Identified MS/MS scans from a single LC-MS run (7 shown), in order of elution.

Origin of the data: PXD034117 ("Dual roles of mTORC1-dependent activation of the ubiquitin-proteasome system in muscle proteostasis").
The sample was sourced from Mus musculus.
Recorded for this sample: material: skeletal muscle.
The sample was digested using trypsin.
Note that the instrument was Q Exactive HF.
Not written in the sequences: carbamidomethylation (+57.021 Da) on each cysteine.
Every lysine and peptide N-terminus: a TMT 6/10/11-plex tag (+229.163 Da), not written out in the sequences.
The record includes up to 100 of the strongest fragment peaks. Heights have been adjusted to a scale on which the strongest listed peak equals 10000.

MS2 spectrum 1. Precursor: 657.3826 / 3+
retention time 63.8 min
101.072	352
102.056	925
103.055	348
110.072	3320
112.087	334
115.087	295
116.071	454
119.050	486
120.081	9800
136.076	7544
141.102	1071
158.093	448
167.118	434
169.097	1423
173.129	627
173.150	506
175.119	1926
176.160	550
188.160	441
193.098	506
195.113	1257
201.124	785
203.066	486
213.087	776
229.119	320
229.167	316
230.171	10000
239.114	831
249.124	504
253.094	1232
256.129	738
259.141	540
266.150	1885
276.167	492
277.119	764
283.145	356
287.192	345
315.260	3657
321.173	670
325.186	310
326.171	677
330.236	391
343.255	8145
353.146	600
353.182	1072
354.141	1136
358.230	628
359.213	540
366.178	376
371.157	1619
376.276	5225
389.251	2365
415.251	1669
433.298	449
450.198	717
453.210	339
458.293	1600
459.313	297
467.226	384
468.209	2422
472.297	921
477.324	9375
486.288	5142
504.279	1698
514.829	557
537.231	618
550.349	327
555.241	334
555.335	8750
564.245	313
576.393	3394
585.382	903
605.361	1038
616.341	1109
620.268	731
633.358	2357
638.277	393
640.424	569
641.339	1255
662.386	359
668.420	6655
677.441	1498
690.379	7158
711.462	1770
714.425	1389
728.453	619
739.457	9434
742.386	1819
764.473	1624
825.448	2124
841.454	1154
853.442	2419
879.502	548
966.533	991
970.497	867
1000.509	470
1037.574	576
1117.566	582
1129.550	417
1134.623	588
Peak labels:
- 376.276: y1 +K
- 477.324: y2 +T
- 576.393: y3 +V
- 677.441: y4 +T
- 764.473: y5 +S
- 879.502: y6 +D
- 966.533: y7 +S
- 1037.574: y8 +A
- 1134.623: y9 +P
- 616.341: y10²⁺ +P
- 343.255: b1 +I
- 555.335: b3 +PD
- 668.420: b4 +L
- 739.457: b5 +A
- 459.313: y2-H2O
- 315.260: a1
- 640.424: a4
- 711.462: a5
- 256.129: int. PAS
- 266.150: int. APP
- 326.171: int. PDL
- 353.182: int. PPAS
- 371.157: int. PASD
- 468.209: int. PPASD
- 555.241: int. PPASDS
- 230.171: whole tag
Call: IPDLAPPASDSTVTK, 0.99
Formula: C82[13C]8H150N18[15N]2O28
Share of listed intensity explained: 48%
Taxon: Mus musculus
Neutral mass: 1969.126 Da
Residues whose order the peaks leave open: P2-D3
Probably mixed in: GAGAFGYFEVTHDITR, charge 3, m/z 657.34; its peaks: y1 175.119, y2 276.167, b2 358.230, y3 389.251, b3 415.251, b4 486.288, y4 504.279, b5 633.358, y5 641.339, b6 690.379, y6 742.386, y7 841.454, b7 853.442, y8 970.497, b8 1000.509, y9 1117.566, b9 1129.550

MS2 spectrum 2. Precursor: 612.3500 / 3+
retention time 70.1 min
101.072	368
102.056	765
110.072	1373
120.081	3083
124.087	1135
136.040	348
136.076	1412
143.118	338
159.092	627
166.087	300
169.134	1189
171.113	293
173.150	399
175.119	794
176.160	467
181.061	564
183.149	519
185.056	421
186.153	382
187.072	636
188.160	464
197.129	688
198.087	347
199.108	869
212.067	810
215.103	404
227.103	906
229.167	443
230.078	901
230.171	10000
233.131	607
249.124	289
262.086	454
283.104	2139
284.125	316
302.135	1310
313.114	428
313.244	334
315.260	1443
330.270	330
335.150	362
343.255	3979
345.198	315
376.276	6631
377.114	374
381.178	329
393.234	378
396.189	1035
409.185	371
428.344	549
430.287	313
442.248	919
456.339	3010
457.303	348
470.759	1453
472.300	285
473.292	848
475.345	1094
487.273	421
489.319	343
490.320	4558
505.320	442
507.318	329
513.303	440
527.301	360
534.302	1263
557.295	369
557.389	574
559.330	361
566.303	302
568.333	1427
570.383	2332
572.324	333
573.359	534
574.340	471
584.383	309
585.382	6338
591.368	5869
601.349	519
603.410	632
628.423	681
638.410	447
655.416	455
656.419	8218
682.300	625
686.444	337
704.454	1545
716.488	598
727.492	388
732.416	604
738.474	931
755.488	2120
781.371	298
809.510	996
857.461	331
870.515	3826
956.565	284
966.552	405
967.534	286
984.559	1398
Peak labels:
- 376.276: y1 +K
- 490.320: y2 +N
- 591.368: y3 +T
- 704.454: y4 +L
- 343.255: b1 +L
- 456.339: b2 +I
- 585.382: b3 +E
- 656.419: b4 +A
- 755.488: b5 +V
- 870.515: b6 +D
- 984.559: b7 +N
- 473.292: y2-NH3
- 573.359: y3-H2O
- 574.340: y3-NH3
- 686.444: y4-H2O
- 638.410: b4-H2O
- 966.552: b7-H2O
- 967.534: b7-NH3
- 315.260: a1
- 428.344: a2
- 557.389: a3
- 628.423: a4
- 727.492: a5
- 956.565: a7
- 143.118: int. AV-CO
- 171.113: int. AV
- 215.103: int. VD
- 230.078: int. DN
- 262.086: int. NM(+15.99)
- 377.114: int. DNM(+15.99)
- 102.056: E immonium
- 230.171: whole tag
Call: LIEAVDNM(+15.99)LTNK, 0.99
Formula: C74[13C]8H141N17[15N]2O25S
Share of listed intensity explained: 59%
Taxon: Mus musculus
Neutral mass: 1834.028 Da
Residues whose order the peaks leave open: none

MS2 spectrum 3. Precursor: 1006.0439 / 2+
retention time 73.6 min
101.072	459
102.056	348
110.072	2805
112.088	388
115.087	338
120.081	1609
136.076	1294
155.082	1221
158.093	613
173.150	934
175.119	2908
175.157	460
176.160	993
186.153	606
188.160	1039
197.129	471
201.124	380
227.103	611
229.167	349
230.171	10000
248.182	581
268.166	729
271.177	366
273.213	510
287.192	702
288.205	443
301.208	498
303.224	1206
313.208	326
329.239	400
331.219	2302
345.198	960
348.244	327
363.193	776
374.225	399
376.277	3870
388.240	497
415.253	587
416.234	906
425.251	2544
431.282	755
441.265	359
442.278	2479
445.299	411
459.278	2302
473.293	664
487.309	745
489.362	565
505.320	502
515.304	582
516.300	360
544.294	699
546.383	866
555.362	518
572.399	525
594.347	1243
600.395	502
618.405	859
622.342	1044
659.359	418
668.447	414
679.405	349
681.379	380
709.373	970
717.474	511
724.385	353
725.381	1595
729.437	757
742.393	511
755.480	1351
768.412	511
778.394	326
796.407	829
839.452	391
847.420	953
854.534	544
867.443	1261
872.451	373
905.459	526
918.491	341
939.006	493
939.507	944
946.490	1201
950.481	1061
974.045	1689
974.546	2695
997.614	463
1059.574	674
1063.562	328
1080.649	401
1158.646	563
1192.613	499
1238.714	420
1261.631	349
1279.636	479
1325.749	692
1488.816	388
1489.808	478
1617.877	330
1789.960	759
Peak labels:
- 175.119: y1 +R
- 288.205: y2 +I
- 442.278: y4 +PG
- 555.362: y5 +L
- 668.447: y6 +L
- 755.480: y7 +S
- 997.614: y9 +LE
- 331.219: b1 +T
- 459.278: b2 +Q
- 622.342: b3 +Y
- 709.373: b4 +S
- 796.407: b5 +S
- 867.443: b6 +A
- 158.093: y1-NH3
- 271.177: y2-NH3
- 425.251: y4-NH3
- 1080.649: y10-CH4SO
- 1238.714: y12-CH4SO
- 1325.749: y13-CH4SO
- 1488.816: y14-CH4SO
- 441.265: b2-H2O
- 778.394: b5-H2O
- 950.481: b7-CH4SO
- 1063.562: b8-CH4SO
- 1192.613: b9-CH4SO
- 1279.636: b10-CH4SO
- 303.224: a1
- 431.282: a2
- 594.347: a3
- 681.379: a4
- 768.412: a5
- 839.452: a6
- 974.045: precursor-CH4SO²⁺
- 268.166: int. LPG
- 101.072: Q immonium
- 102.056: E immonium
- 112.088: R-NH3 immonium
- 136.076: Y immonium
- 230.171: whole tag
- 974.546: precursor-CH4SO²⁺ iso1
- 1489.808: y14-CH4SO iso1
Call: TQYSSAM(+15.99)LESLLPGIR, 0.99
Formula: C85[13C]4H148N21[15N]O28S
Share of listed intensity explained: 53%
Taxon: Mus musculus
Neutral mass: 2010.073 Da
Residues whose order the peaks leave open: L8-E9, P13-G14

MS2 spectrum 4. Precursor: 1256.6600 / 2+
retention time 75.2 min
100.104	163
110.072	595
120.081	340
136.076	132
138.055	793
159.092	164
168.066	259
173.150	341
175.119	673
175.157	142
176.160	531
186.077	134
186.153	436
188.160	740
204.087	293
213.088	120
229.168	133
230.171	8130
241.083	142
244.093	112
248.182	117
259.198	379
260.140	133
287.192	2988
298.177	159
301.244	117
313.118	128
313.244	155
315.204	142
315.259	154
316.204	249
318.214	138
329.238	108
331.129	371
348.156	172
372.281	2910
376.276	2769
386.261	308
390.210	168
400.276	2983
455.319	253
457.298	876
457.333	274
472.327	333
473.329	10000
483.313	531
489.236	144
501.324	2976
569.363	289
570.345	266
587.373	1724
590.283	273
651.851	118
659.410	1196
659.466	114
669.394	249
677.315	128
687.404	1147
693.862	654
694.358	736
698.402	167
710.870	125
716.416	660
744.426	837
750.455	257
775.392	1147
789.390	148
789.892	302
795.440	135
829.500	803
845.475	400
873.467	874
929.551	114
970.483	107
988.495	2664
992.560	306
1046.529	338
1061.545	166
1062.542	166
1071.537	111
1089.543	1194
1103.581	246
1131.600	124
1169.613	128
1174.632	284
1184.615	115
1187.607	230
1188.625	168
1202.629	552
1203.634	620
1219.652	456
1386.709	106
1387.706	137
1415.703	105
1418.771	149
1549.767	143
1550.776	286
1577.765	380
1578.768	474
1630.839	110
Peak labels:
- 376.276: y1 +K
- 473.329: y2 +P
- 587.373: y3 +N
- 716.416: y4 +E
- 829.500: y5 +L
- 992.560: y6 +Y
- 287.192: b1 +G
- 386.261: b2 +V
- 1131.600: b8
- 455.319: y2-H2O
- 569.363: y3-H2O
- 570.345: y3-NH3
- 698.402: y4-H2O
- 1418.771: y10-CH4SO
- 259.198: a1
- 136.076: Y immonium
- 159.092: W immonium
- 230.171: whole tag
Call: GVIWSEETLM(+15.99)EYLENPK, 0.99
Formula: C108[13C]8H180N22[15N]2O35S
Share of listed intensity explained: 44%
Taxon: Mus musculus
Neutral mass: 2511.305 Da
Residues whose order the peaks leave open: I3-T8, L9-E11

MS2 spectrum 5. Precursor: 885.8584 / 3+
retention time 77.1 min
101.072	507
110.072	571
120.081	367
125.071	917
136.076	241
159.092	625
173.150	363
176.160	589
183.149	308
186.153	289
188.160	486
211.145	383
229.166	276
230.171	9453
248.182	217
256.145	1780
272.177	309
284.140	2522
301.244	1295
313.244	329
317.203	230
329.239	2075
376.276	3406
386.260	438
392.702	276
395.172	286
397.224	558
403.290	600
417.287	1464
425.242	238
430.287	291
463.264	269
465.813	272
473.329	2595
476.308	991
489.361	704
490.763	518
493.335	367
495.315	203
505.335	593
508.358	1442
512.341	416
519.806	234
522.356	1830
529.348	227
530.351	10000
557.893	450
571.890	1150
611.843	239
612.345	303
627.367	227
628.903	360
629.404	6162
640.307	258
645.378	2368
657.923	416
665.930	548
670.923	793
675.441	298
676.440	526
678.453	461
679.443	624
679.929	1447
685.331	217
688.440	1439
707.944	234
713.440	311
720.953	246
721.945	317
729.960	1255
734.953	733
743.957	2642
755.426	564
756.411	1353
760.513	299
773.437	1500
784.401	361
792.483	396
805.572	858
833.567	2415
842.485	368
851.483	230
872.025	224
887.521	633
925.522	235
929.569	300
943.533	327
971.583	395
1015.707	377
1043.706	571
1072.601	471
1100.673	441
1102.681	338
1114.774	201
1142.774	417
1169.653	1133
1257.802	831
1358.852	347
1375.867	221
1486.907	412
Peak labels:
- 376.276: y1 +K
- 473.329: y2 +P
- 530.351: y3 +G
- 645.378: y4 +D
- 773.437: y5 +Q
- 1072.601: y7 +WL
- 1169.653: y8 +P
- 329.239: b1 +V
- 476.308: b2 +F
- 833.567: b3 +K
- 417.287: b3²⁺
- 465.813: b4²⁺ +P
- 1043.706: b5 +L
- 522.356: b5²⁺
- 1142.774: b6 +V
- 571.890: b6²⁺
- 1257.802: b7 +D
- 629.404: b7²⁺
- 1358.852: b8 +T
- 679.929: b8²⁺
- 1486.907: b9 +Q
- 743.957: b9²⁺
- 792.483: b10²⁺ +P
- 512.341: y3-H2O
- 627.367: y4-H2O
- 755.426: y5-H2O
- 756.411: y5-NH3
- 670.923: b8-H2O²⁺
- 734.953: b9-H2O²⁺
- 301.244: a1
- 805.572: a3
- 1015.707: a5
- 1114.774: a6
- 183.149: int. PL-CO
- 211.145: int. PL
- 256.145: int. PW-CO
- 284.140: int. PW
- 397.224: int. PWL
- 425.242: int. PLVD
- 505.335: int. FK
- 640.307: int. PWLQD
- 101.072: Q immonium
- 120.081: F immonium
- 159.092: W immonium
- 230.171: whole tag
Call: VFKPLVDTQPWLQDGPK, 0.99
Formula: C117[13C]12H202N25[15N]3O31
Share of listed intensity explained: 75%
Taxon: Mus musculus
Neutral mass: 2654.553 Da
Residues whose order the peaks leave open: W11-L12

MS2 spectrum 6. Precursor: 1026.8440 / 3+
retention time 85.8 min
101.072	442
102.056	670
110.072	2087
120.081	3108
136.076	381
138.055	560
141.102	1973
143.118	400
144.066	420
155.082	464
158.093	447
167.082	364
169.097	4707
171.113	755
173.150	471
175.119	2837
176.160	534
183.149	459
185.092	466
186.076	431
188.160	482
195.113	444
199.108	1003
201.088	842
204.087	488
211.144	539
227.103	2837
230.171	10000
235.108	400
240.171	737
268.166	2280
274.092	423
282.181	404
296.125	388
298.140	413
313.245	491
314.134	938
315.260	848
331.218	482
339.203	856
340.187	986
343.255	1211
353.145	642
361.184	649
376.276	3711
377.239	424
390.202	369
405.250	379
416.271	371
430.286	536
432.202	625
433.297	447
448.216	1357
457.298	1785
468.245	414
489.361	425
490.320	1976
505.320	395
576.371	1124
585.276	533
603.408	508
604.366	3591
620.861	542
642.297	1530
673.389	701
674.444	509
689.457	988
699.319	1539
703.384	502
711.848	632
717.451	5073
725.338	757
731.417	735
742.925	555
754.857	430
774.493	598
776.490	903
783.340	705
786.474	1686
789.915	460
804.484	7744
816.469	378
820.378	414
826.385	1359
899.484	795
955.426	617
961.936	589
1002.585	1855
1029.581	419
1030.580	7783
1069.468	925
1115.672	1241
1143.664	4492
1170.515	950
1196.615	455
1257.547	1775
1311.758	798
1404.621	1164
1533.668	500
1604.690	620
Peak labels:
- 175.119: y1 +R
- 361.184: y3 +AD
- 448.216: y4 +S
- 585.276: y5 +H
- 642.297: y6 +G
- 343.255: b1 +L
- 457.298: b2 +N
- 604.366: b3 +F
- 717.451: b4 +L
- 804.484: b5 +S
- 1030.580: b7 +PE
- 1143.664: b8 +L
- 1311.758: b10 +PA
- 158.093: y1-NH3
- 725.338: y7-CH4SO
- 826.385: y8-CH4SO
- 955.426: y9-CH4SO
- 1069.468: y10-CH4SO
- 1170.515: y11-CH4SO
- 1257.547: y12-CH4SO
- 1404.621: y13-CH4SO
- 1533.668: y14-CH4SO
- 1604.690: y15-CH4SO
- 786.474: b5-H2O
- 315.260: a1
- 576.371: a3
- 689.457: a4
- 776.490: a5
- 1002.585: a7
- 1115.672: a8
- 268.166: int. PAV
- 282.181: int. LPA
- 296.125: int. SPE-H2O
- 314.134: int. SPE
- 339.203: int. PAVA
- 340.187: int. PEL
- 468.245: int. PAVAE
- 102.056: E immonium
- 110.072: H immonium
- 120.081: F immonium
- 230.171: whole tag
Call: LNFLSPELPAVAEFSTNETM(+15.99)GHSADR, 0.99
Formula: C131[13C]4H209N34[15N]O45S
Share of listed intensity explained: 64%
Taxon: Mus musculus
Neutral mass: 3077.510 Da
Residues whose order the peaks leave open: P6-E7, P9-A10, V11-M20, A24-D25

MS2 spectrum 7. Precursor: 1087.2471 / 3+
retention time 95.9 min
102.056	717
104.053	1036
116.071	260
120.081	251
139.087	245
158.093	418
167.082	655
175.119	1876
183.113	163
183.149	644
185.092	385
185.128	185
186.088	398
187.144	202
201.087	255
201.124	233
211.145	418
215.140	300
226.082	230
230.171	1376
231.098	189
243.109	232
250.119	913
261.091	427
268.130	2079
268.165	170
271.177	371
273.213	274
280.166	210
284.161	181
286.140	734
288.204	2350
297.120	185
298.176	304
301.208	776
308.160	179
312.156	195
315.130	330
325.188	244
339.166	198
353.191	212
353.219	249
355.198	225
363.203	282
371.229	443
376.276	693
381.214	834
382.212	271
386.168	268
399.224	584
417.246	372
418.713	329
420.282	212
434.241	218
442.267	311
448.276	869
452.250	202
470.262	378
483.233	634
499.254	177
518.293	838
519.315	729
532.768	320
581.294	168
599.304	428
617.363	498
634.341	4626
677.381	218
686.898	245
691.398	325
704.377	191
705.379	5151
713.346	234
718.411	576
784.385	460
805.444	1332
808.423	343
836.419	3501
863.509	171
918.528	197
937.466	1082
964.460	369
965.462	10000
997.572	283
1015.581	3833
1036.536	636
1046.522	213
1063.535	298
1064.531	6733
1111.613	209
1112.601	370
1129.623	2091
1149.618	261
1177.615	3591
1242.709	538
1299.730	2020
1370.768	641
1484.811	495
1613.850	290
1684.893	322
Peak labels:
- 175.119: y1 +R
- 288.204: y2 +L
- 417.246: y3 +E
- 518.293: y4 +T
- 617.363: y5 +V
- 718.411: y6 +T
- 805.444: y7 +S
- 918.528: y8 +I
- 1015.581: y9 +P
- 1129.623: y10 +N
- 1242.709: y11 +L
- 1299.730: y12 +G
- 1370.768: y13 +A
- 1484.811: y14 +N
- 1613.850: y15 +E
- 1684.893: y16 +A
- 301.208: b1 +A
- 448.276: b2 +F
- 519.315: b3 +A
- 634.341: b4 +D
- 705.379: b5 +A
- 836.419: b6 +M
- 965.462: b7 +E
- 1064.531: b8 +V
- 1177.615: b9 +I
- 158.093: y1-NH3
- 271.177: y2-NH3
- 997.572: y9-H2O
- 1111.613: y10-H2O
- 1112.601: y10-NH3
- 677.381: y13-NH3²⁺
- 1046.522: b8-H2O
- 273.213: a1
- 420.282: a2
- 808.423: a6
- 937.466: a7
- 1036.536: a8
- 1149.618: a9
- 167.082: int. PS-H2O
- 183.113: int. IS-H2O
- 183.149: int. IP-CO
- 185.092: int. PS
- 185.128: int. LA
- 186.088: int. NA
- 187.144: int. TL-CO
- 201.087: int. AE
- 201.124: int. IS
- 211.145: int. IP
- 215.140: int. TL
- 231.098: int. TE
- 243.109: int. NAG
- 261.091: int. ME
- 268.130: int. PST-H2O
- 280.166: int. IPS-H2O
- 286.140: int. PST
- 297.120: int. AEN-H2O
- 298.176: int. IPS
- 315.130: int. AEN
- 325.188: int. LNP
- 382.212: int. GLNP
- 386.168: int. AENA
- 399.224: int. IPST
- 470.262: int. PSTLA
- 599.304: int. PSTLAE
- 102.056: E immonium
- 104.053: M immonium
- 120.081: F immonium
- 230.171: whole tag
Call: AFADAMEVIPSTLAENAGLNPISTVTELR, 0.99
Formula: C140[13C]4H236N35[15N]O47S
Share of listed intensity explained: 88%
Taxon: Mus musculus
Neutral mass: 3258.719 Da
Residues whose order the peaks leave open: P10-L13